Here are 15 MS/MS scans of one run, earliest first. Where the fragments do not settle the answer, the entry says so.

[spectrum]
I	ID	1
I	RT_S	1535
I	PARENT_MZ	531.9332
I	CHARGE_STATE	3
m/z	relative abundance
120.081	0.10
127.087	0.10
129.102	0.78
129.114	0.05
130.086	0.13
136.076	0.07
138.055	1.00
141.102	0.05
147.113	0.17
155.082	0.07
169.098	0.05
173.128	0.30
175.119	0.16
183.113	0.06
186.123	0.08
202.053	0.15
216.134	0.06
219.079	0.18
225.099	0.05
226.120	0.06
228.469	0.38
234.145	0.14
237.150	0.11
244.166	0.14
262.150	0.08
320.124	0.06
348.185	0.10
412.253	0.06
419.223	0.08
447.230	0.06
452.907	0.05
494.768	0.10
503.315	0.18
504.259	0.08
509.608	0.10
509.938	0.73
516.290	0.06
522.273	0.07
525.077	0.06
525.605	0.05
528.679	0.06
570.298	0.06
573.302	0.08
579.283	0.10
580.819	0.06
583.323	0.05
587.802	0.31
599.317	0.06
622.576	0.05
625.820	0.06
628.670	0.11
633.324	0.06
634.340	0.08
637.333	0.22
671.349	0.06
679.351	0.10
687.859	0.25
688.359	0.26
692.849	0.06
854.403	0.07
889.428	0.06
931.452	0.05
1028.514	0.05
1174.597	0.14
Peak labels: 147.113 = y1; 234.145 = y2; 348.185 = y3; 419.223 = y4; 494.768 = y8++; 1174.597 = y10; 587.802 = y10++; 637.333 = y11++; 687.859 = y12++; 219.079 = b2; 320.124 = b3; 129.102 = y1-H2O; 130.086 = y1-NH3; 216.134 = y2-H2O; 679.351 = y12-NH3++; 155.082 = b2-CH4SO; 129.114 = Imm-R; 136.076 = Imm-Y; 688.359 = y12++ iso1
Top hit: AM[+15.9949]TVGEYRHLANSK at M+1
Certainty: secure, 99%
Other possibilities: nothing close

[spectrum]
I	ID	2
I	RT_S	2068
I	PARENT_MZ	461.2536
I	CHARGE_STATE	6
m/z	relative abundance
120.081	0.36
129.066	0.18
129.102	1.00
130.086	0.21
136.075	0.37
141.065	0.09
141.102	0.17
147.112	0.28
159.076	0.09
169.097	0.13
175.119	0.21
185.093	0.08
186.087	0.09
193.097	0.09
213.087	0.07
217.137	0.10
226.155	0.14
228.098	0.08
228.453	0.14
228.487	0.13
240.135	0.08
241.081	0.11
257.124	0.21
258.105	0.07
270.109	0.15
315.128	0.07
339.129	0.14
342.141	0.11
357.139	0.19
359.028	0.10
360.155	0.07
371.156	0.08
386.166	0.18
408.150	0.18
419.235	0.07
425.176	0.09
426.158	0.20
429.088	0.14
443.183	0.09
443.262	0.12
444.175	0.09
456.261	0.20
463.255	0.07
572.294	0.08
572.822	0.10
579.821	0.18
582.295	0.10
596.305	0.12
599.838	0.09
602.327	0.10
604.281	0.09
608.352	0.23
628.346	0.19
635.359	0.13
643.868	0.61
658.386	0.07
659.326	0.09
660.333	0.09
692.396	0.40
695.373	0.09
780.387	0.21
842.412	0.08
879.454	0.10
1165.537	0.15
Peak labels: 147.112 = y1; 608.352 = y10++; 643.868 = y11++; 692.396 = y12++; 129.066 = b2; 257.124 = b3; 386.166 = b4; 1165.537 = b12; 129.102 = y1-H2O; 130.086 = y1-NH3; 599.838 = y10-NH3++; 635.359 = y11-NH3++; 240.135 = PAA internal; 315.128 = GQE internal; 371.156 = PGTD internal; 596.305 = PKPGTD internal; 120.081 = Imm-F
Top hit: AGQEPSPKPGTDVIPAAPRKPREFSK at M+2
Certainty: probable, 90%
Other possibilities: nothing close

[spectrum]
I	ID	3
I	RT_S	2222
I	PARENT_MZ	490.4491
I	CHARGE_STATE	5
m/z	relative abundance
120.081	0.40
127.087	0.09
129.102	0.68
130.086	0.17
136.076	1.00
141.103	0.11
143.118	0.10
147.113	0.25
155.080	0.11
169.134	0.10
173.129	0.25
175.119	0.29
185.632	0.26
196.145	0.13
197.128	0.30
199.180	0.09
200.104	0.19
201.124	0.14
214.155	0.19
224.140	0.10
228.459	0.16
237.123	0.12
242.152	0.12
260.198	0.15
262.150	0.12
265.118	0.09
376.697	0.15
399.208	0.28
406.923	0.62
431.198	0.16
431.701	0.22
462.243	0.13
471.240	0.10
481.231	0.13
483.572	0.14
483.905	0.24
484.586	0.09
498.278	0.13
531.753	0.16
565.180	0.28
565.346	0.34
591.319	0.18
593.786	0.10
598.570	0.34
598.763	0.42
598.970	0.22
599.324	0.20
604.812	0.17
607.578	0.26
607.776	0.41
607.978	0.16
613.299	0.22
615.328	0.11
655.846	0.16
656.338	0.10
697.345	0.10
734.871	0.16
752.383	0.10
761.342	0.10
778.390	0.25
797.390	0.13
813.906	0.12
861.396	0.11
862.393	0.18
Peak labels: 175.119 = y1; 262.150 = y2; 399.208 = y3; 591.319 = y10++; 655.846 = y11++; 471.240 = y12+++; 734.871 = y13++; 778.390 = y14++; 813.906 = y15++; 200.104 = b2; 697.345 = y12-H2O++; 120.081 = Imm-F
Top hit: AQLQEPGPASGTESAHFLRAHSR at M+1
Certainty: probable, 90%
Other possibilities: nothing close

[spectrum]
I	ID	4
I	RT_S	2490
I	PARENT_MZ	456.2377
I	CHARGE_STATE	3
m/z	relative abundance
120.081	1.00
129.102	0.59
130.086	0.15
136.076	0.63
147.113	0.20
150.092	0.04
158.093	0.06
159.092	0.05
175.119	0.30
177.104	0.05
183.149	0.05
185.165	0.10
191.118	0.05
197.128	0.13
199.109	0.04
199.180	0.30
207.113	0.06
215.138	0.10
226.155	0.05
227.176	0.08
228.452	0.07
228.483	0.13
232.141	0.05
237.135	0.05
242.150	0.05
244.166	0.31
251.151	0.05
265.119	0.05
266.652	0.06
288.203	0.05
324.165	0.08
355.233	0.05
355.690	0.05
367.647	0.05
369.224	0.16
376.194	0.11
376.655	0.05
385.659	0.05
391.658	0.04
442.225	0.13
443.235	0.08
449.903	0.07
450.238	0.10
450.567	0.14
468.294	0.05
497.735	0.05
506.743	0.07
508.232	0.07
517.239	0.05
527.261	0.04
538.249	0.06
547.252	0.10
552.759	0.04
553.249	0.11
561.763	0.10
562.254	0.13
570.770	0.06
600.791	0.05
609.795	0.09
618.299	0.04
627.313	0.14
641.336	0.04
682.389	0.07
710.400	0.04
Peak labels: 175.119 = y1; 232.141 = y2; 376.194 = y4; 266.652 = y5++; 324.165 = y6++; 506.743 = y9++; 570.770 = y10++; 627.313 = y11++; 227.176 = b2; 355.233 = b3; 158.093 = y1-NH3; 391.658 = y7-H2O++; 497.735 = y9-H2O++; 561.763 = y10-H2O++; 562.254 = y10-NH3++; 199.180 = a2; 450.238 = precursor-H2O+++; 450.567 = precursor-NH3+++
Top hit: LLQLVEDRGSGR with an aluminium ion in place of three protons (+23.958 Da) (unlocalised)
Certainty: probable, 90%
Other possibilities: nothing close

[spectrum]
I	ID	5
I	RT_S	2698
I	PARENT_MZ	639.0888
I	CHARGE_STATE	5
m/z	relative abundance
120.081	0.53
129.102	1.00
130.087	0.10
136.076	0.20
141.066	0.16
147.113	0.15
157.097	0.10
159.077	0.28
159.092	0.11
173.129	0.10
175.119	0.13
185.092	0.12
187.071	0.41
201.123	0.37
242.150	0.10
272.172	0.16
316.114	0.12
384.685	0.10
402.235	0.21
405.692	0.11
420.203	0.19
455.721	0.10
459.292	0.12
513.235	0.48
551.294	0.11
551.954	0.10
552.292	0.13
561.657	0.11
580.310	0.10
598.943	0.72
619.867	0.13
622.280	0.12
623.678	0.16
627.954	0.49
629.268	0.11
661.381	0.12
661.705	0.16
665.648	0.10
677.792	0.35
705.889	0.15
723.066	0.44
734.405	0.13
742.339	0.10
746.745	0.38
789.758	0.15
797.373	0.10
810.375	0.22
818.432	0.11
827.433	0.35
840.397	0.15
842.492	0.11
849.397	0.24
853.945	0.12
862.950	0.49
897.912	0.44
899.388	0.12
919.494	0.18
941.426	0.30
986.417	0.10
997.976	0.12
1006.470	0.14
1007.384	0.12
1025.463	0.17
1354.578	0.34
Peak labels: 147.113 = y1; 459.292 = y4; 810.375 = y7; 405.692 = y7++; 552.292 = b5; 384.685 = b7++; 420.203 = b8++; 455.721 = b9++; 1025.463 = b10; 513.235 = b10++; 742.339 = b14++; 129.102 = y1-H2O; 130.087 = y1-NH3; 120.081 = Imm-F
Top hit: KTAHNSEAADLEESFNEHELEPSS[+79.9663]PKSK
Certainty: favoured, 75%
Other possibilities: KTAHNSEAADLEESFNEHELEPS[+79.9663]SPKSK (outside chance, 15%)
The site of the modification is ambiguous.

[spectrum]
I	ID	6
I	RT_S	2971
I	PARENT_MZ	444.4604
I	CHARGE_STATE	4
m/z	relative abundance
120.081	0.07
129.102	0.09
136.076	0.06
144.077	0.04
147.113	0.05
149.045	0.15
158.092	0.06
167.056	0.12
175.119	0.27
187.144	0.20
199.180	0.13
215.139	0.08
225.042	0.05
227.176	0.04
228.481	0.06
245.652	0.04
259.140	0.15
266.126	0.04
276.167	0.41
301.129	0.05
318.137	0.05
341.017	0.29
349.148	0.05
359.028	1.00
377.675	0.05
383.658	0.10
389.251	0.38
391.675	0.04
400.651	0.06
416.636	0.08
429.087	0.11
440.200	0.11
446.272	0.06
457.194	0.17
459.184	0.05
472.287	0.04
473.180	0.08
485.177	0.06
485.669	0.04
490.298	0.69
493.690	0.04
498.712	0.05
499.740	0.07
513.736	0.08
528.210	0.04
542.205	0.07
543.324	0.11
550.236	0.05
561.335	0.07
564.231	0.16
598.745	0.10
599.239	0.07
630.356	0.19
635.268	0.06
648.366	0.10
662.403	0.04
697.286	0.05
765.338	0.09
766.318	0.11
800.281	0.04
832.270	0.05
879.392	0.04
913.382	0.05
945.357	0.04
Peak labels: none made
Top hit: not identified

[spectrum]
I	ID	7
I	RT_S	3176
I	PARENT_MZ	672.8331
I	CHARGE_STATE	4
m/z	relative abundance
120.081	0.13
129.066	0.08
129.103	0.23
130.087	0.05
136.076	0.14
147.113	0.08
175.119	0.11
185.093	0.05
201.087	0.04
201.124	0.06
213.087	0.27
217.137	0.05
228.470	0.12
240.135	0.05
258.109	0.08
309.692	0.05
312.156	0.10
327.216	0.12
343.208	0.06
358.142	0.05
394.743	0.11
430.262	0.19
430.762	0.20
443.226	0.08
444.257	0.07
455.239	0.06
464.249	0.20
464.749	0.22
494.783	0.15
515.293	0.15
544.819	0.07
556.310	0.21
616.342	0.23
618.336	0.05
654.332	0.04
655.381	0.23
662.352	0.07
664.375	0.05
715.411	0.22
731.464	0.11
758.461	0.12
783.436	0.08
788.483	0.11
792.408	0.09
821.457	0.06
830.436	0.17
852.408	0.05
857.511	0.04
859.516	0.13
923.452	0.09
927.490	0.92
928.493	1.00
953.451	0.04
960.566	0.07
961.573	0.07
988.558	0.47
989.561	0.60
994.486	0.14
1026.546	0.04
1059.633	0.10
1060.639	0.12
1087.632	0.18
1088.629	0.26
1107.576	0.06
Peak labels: 147.113 = y1; 455.239 = y4; 792.408 = y7; 923.452 = y8; 994.486 = y9; 1107.576 = y10; 852.408 = y16++; 953.451 = y18++; 443.226 = b4; 556.310 = b5; 655.381 = b6; 783.436 = b7; 129.103 = y1-H2O; 130.087 = y1-NH3; 240.135 = b2-H2O
Top hit: KENALVQMADGN[-17.0265]QAQLAMSHLNGHK
Certainty: outside chance, 15%
Other possibilities: KENALVQMADGNQ[-17.0265]AQLAMSHLNGHK (outside chance, 15%); KENALVQMADGNQAQ[-17.0265]LAMSHLNGHK (outside chance, 10%)
The site of the modification is ambiguous.

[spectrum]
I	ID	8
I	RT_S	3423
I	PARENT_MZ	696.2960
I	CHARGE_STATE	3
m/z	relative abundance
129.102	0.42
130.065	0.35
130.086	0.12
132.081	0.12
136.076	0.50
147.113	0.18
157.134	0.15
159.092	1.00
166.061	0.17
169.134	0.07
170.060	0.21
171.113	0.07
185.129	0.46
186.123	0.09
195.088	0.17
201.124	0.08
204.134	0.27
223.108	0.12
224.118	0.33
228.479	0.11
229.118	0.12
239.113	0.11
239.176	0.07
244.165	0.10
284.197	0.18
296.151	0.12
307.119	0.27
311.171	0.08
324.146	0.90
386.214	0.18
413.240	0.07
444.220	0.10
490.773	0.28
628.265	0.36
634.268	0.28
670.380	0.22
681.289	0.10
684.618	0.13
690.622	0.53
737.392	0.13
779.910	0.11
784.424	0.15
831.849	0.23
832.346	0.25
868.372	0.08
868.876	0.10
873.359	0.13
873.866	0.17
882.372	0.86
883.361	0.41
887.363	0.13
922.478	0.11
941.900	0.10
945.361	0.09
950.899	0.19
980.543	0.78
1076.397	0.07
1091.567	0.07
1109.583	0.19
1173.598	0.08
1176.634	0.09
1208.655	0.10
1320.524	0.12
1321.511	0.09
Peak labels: 147.113 = y1; 204.134 = y2; 1076.397 = y9; 1320.524 = y11; 831.849 = y14++; 882.372 = y15++; 950.899 = y16++; 634.268 = y16+++; 324.146 = b2; 129.102 = y1-H2O; 130.086 = y1-NH3; 186.123 = y2-H2O; 873.359 = y15-H2O++; 873.866 = y15-NH3++; 941.900 = y16-H2O++; 296.151 = a2; 690.622 = precursor-NH3+++; 444.220 = TGER internal; 136.076 = Imm-Y; 159.092 = Imm-W; 832.346 = y14++ iso1
Top hit: WHTGERPFM[+15.9949]CT[-18.0106]WSYCGK
Certainty: outside chance, 20%
Other possibilities: WHTGERPFM[+15.9949]CTWS[-18.0106]YCGK (outside chance, 15%)
The site of the modification is ambiguous.

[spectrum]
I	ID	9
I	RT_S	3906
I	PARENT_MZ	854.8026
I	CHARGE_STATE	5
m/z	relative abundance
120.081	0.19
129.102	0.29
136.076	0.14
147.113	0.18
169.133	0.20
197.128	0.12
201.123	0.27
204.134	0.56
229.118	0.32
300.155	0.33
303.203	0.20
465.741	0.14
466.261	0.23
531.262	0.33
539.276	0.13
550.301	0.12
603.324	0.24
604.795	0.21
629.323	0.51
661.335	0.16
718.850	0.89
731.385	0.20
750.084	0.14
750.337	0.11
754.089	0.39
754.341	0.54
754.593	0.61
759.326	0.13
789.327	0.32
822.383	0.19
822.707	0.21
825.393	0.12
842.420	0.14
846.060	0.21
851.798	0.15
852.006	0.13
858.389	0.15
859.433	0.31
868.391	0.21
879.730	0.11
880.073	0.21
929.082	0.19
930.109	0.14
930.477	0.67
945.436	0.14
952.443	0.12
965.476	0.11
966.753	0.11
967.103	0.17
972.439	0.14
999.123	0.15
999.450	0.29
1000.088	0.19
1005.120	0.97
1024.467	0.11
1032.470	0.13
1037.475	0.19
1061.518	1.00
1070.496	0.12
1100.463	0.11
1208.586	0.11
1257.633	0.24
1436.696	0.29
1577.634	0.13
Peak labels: 147.113 = y1; 204.134 = y2; 303.203 = y3; 466.261 = y4; 603.324 = y5; 731.385 = y6; 859.433 = y7; 930.477 = y8; 465.741 = y8++; 1061.518 = y9; 531.262 = y9++; 1257.633 = y11; 629.323 = y11++; 945.436 = y25+++; 229.118 = b2; 300.155 = b3; 550.301 = b5; 539.276 = b9++; 1208.586 = b10; 604.795 = b10++; 661.335 = b11++; 1436.696 = b12; 718.850 = b12++; 822.383 = b21+++; 846.060 = b22+++; 879.730 = b23+++; 1005.120 = b26+++; 1037.475 = b27+++; 1070.496 = b28+++; 129.102 = y1-H2O; 842.420 = y7-NH3; 201.123 = a2; 169.133 = PV-CO internal; 197.128 = PV internal; 120.081 = Imm-F; 136.076 = Imm-Y
Top hit: VEALHQNREMIDP[+15.9949]DKFCS[-18.0106]LCHATFNDPVMAQQHYVGK
Certainty: favoured, 70%
Other possibilities: VEALHQNREMIDPDKFCS[-18.0106]LCH[+15.9949]ATFNDPVMAQQHYVGK (outside chance, 20%)
The site of the modification is ambiguous.

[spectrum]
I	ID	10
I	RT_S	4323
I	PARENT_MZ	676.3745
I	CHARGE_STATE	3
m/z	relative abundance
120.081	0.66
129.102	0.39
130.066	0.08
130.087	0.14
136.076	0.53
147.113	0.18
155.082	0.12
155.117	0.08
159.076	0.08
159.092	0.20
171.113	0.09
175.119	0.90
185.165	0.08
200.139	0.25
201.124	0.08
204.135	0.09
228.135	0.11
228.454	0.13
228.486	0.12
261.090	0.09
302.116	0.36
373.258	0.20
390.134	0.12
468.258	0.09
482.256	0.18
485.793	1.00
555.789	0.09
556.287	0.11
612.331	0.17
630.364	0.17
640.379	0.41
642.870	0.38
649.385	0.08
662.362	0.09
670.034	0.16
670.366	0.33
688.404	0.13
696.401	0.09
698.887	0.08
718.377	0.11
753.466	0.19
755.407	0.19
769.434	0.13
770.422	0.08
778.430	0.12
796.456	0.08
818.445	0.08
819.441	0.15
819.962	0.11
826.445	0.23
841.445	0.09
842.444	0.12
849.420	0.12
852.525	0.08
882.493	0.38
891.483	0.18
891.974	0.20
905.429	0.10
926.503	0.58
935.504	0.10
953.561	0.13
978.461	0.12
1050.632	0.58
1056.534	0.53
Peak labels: 175.119 = y1; 630.364 = y6; 485.793 = y9++; 649.385 = y12++; 778.430 = y14++; 228.135 = b2; 842.444 = b7; 1056.534 = b9; 698.887 = b12++; 926.503 = b17++; 769.434 = y7-NH3; 953.561 = y9-NH3; 640.379 = y12-H2O++; 891.483 = y16-NH3++; 200.139 = a2; 670.034 = precursor-H2O+++; 670.366 = precursor-NH3+++; 171.113 = AV internal; 201.124 = LS internal
Top hit: NLSREELVDALRAAVVDR at M+1
Certainty: probable, 90%
Other possibilities: nothing close

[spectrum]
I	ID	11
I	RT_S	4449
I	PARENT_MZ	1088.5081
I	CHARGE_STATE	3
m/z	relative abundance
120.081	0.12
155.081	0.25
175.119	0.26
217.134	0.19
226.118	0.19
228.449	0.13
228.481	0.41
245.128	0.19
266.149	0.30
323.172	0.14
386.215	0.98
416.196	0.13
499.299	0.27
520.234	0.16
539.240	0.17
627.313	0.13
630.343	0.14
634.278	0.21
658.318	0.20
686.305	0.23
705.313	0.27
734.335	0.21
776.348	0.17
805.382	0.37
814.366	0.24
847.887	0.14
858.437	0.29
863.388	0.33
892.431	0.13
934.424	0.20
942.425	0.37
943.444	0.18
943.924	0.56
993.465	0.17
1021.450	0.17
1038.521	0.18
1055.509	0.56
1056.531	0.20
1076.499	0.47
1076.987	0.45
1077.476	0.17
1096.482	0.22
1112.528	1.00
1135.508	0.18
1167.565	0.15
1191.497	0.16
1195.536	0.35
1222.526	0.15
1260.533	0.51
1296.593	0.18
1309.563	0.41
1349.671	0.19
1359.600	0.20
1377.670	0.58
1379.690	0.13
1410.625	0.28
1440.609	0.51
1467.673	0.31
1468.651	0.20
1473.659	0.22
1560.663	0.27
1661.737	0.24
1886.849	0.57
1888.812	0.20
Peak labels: 175.119 = y1; 386.215 = y3; 499.299 = y4; 630.343 = y5; 1260.533 = y11; 1359.600 = y12; 1473.659 = y13; 1560.663 = y14; 1661.737 = y15; 1886.849 = y18; 943.924 = y18++; 1076.499 = y21++; 539.240 = b6; 686.305 = b7; 814.366 = b8; 942.425 = b9; 1055.509 = b10; 1112.528 = b11; 1377.670 = b14; 1195.536 = b25++; 1096.482 = y22-NH3++; 658.318 = a7; 1349.671 = a14; 155.081 = GP internal; 226.118 = APG internal; 266.149 = PPA internal; 323.172 = GPPA internal; 120.081 = Imm-F
Top hit: AGMAAHFQQLGPPAPGATSNVCPT[-18.0106]CPM[+15.9949]MLPNR
Certainty: uncertain, 60%
Other possibilities: AGMAAHFQQLGPPAPGATSNVCPT[-18.0106]CPMM[+15.9949]LPNR (outside chance, 10%); AGMAAHFQQLGPPAPGATSNVCP[+15.9949]T[-18.0106]CPMMLPNR (outside chance, 10%)
The site of the modification is ambiguous.

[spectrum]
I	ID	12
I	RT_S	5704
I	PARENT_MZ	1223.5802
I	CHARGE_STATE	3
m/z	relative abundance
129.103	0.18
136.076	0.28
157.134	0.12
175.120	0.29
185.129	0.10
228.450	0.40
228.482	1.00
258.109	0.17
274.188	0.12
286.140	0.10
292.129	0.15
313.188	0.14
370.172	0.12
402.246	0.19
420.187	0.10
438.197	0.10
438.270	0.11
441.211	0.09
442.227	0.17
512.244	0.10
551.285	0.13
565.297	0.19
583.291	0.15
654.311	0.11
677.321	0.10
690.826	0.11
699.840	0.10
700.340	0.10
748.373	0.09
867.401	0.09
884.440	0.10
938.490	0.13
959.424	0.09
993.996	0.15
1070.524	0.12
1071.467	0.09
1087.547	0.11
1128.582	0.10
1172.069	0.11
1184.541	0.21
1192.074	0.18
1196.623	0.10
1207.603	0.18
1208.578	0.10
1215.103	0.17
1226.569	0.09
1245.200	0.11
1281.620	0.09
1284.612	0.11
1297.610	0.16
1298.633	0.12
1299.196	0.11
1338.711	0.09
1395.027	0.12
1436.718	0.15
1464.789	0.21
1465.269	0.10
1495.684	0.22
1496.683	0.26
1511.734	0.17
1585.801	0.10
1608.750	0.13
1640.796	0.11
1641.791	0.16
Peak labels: 175.120 = y1; 274.188 = y2; 402.246 = y3; 884.440 = y15++; 1298.633 = y22++; 185.129 = b2; 313.188 = b3; 442.227 = b4; 1071.467 = b9; 1184.541 = b10; 1297.610 = b11; 699.840 = b12++; 748.373 = b13++; 690.826 = b12-H2O++; 157.134 = a2; 136.076 = Imm-Y; 700.340 = b12++ iso1
Top hit: LAQEPCYHEIITPEQFQLCALVIN[+0.9840]DECYQVR at M+2
Certainty: uncertain, 45%
Other possibilities: LAQEPCYHEIITPEQFQ[+0.9840]LCALVINDECYQVR at M+2 (outside chance, 25%); LAQEPCYHEIITPEQ[+0.9840]FQLCALVINDECYQVR at M+2 (outside chance, 15%)

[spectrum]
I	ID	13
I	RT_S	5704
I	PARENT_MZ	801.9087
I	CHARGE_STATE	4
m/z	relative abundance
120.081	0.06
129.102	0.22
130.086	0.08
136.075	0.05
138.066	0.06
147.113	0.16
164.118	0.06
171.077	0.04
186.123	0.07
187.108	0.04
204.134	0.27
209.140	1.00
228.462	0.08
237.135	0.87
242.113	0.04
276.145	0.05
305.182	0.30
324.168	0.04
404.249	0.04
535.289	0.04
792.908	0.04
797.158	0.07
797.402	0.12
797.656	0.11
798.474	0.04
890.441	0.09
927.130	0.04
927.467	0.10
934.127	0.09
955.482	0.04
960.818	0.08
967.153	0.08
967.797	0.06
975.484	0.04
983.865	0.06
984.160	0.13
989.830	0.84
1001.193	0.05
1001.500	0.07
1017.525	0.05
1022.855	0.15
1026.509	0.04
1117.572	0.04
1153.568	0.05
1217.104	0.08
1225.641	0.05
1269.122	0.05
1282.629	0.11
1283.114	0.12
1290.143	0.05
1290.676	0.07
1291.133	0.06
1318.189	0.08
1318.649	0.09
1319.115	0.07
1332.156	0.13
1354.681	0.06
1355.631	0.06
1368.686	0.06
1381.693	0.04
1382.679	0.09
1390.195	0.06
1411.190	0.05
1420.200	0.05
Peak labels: 147.113 = y1; 204.134 = y2; 305.182 = y3; 404.249 = y4; 535.289 = y5; 1225.641 = y20++; 1290.143 = y21++; 1354.681 = y22++; 1390.195 = y23++; 927.130 = y23+++; 960.818 = y24+++; 989.830 = y25+++; 1022.855 = y26+++; 237.135 = b2; 324.168 = b3; 890.441 = b22+++; 934.127 = b23+++; 967.153 = b24+++; 129.102 = y1-H2O; 130.086 = y1-NH3; 186.123 = y2-H2O; 187.108 = y2-NH3; 1381.693 = y23-NH3++; 209.140 = a2; 797.158 = precursor-H2O++++; 797.402 = precursor-NH3++++; 136.075 = Imm-Y; 797.656 = precursor-NH3++++ iso1; 927.467 = y23+++ iso1
Top hit: HVSTAEETVQEEEREIYRQLLQMVTGK at M+1
Certainty: probable, 90%
Other possibilities: nothing close

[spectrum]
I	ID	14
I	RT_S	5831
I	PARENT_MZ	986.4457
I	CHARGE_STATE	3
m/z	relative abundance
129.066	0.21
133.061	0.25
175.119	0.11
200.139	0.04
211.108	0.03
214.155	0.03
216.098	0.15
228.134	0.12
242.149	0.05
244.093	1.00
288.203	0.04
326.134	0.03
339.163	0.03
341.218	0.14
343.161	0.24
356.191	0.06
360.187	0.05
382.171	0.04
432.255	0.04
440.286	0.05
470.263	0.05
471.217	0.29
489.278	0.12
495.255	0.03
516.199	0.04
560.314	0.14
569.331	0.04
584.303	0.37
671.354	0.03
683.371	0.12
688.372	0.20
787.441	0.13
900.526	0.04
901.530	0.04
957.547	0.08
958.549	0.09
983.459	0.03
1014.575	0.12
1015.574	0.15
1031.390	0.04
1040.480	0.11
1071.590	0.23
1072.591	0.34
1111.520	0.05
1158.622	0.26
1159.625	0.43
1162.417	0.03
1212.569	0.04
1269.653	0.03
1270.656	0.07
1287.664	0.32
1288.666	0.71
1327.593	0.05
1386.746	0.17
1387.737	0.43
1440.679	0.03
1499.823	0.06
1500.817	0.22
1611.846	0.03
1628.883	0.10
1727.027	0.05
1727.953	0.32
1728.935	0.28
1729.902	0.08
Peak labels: 175.119 = y1; 983.459 = y8; 1040.480 = y9; 1111.520 = y10; 1212.569 = y11; 1327.593 = y12; 1440.679 = y13; 228.134 = b2; 211.108 = b2-NH3; 339.163 = b3-H2O; 200.139 = a2
Top hit: QVEVD[-18.0106]CQQCM[+15.9949]LEILDTAGTEQFTAMR
Certainty: outside chance, 15%
Other possibilities: QVE[-18.0106]VDCQQCM[+15.9949]LEILDTAGTEQFTAMR (outside chance, 15%); QVEVDCQQCM[+15.9949]LE[-18.0106]ILDTAGTEQFTAMR (outside chance, 5%)
The site of the modification is ambiguous.

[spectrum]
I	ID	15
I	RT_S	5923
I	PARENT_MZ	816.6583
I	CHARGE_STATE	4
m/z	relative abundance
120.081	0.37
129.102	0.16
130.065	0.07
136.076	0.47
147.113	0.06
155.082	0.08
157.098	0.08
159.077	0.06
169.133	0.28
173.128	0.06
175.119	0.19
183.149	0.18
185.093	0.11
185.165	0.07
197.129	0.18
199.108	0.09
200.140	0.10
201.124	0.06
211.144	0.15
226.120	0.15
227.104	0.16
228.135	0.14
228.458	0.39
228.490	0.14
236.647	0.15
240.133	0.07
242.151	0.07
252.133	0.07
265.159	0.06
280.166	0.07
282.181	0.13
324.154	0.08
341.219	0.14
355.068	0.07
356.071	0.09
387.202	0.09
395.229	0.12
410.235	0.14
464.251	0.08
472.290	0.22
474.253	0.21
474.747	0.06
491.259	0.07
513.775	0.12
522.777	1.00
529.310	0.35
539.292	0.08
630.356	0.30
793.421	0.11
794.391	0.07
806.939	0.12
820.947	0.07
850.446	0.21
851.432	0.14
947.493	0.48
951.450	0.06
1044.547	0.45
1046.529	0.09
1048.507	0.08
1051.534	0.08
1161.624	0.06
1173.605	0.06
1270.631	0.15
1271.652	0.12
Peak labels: 175.119 = y1; 472.290 = y4; 236.647 = y4++; 529.310 = y5; 265.159 = y5++; 630.356 = y6; 793.421 = y7; 850.446 = y8; 947.493 = y9; 474.253 = y9++; 1044.547 = y10; 522.777 = y10++; 1173.605 = y11; 1270.631 = y12; 226.120 = b3; 410.235 = b5; 228.135 = y4-NH3++; 513.775 = y10-H2O++; 155.082 = PG internal; 157.098 = PS-CO internal; 159.077 = TG internal; 169.133 = PV-CO internal; 173.128 = SI-CO internal; 183.149 = PL-CO internal; 185.093 = PS internal; 197.129 = PV internal; 199.108 = PE-CO internal; 201.124 = SI internal; 211.144 = PL internal; 227.104 = PE internal; 252.133 = PPG internal; 282.181 = APL internal; 324.154 = PEP internal; 395.229 = PSPL internal; 136.076 = Imm-Y
Top hit: GAPLAQELCSESIPVPSPLCPEPPGYTGPVTR at M+1
Certainty: probable, 85%
Other possibilities: nothing close

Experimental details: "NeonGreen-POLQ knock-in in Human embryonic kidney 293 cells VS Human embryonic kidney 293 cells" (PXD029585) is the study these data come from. Sampled organism(s): Homo sapiens. Conditions of this sample: strain: HEK-293T; material: nuclear extract; extract: mNeonGreen-Trap immunoprecipitation. Proteins were digested with trypsin. Instrument: Orbitrap Exploris 480; fragmentation: HCD.